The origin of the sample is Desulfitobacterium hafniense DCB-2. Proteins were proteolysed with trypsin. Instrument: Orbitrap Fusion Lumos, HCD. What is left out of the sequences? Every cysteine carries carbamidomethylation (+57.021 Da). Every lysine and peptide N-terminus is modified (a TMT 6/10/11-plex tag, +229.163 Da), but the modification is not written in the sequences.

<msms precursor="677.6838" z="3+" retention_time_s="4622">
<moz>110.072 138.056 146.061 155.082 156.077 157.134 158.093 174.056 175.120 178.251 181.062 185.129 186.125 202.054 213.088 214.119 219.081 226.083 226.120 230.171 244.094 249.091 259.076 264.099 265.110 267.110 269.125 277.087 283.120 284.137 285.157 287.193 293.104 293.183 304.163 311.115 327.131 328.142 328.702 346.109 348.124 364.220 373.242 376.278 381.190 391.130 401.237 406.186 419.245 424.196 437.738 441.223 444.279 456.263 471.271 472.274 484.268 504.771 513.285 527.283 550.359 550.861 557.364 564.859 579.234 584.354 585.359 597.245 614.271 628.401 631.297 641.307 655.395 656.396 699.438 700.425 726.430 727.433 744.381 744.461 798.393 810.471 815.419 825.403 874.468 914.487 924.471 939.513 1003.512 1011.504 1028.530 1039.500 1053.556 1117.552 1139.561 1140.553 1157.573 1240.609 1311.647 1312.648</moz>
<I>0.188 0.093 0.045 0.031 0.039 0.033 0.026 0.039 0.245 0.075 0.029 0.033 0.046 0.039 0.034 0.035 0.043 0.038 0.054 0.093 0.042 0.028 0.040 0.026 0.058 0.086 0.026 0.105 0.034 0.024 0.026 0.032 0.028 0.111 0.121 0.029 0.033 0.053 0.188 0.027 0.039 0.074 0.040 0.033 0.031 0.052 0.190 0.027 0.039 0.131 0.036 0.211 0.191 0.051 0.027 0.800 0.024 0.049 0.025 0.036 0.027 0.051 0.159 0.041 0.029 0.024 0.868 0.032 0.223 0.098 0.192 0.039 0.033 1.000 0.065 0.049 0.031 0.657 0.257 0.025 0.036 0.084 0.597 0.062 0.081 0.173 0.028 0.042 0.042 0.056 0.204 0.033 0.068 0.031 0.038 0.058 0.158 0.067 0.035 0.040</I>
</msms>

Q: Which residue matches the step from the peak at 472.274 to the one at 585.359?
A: It works out to 113.085, which fits leucine or isoleucine (L/I) (residue mass 113.084).

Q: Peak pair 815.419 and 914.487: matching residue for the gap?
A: With a residue mass of 99.068, valine (V) matches the gap of 99.068.

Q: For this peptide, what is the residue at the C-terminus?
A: R, arginine.

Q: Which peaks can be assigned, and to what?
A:
mz,ion
656.40,b5
585.36,b4
472.27,b3
727.43,b6
815.42,y6
744.38,y5
175.12,y1
614.27,y4-NH3
441.22,y3
1028.53,y8
631.30,y4
444.28,a3
401.24,b2
110.07,imm H
914.49,y7
557.36,a4
1157.57,y9
424.20,y3-NH3
304.16,y2
277.09,int. M(ox)E
628.40,a5
230.17,tag ion
267.11,int. HE
810.47,b7-CH4SO
874.47,b7
1053.56,b9-CH4SO
1240.61,y10-CH4SO
699.44,a6
1140.55,y9-NH3
1011.50,y8-NH3
328.14,int. W(kyn)H
391.13,int. M(ox)EN
186.13,int. NV-CO
219.08,int. AM(ox)
244.09,int. EN
939.51,b8-CH4SO
1003.51,b8
259.08,int. M(ox)E-H2O
373.24,a2
1312.65,y11-CH4SO+i
348.12,int. AM(ox)E
226.08,int. EN-H2O
1139.56,y9-H2O
798.39,y6-NH3
214.12,int. NV
1311.65,y11-CH4SO
185.13,int. AL
157.13,int. AL-CO
287.19,b1
1117.55,b9
249.09,int. M(ox)E-CO
158.09,y1-NH3
285.16,int. NVA

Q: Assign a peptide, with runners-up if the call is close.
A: GNALAAM(ox)ENVALW(kyn)HER
Assignment confidence: high, 90%

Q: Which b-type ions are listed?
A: b1, b2, b3, b4, b5, b6, b7, b8 and b9.

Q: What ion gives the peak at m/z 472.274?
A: m/z: 472.274 | Ion: b3 | Description: the first 3 residues (GNA), charge 1+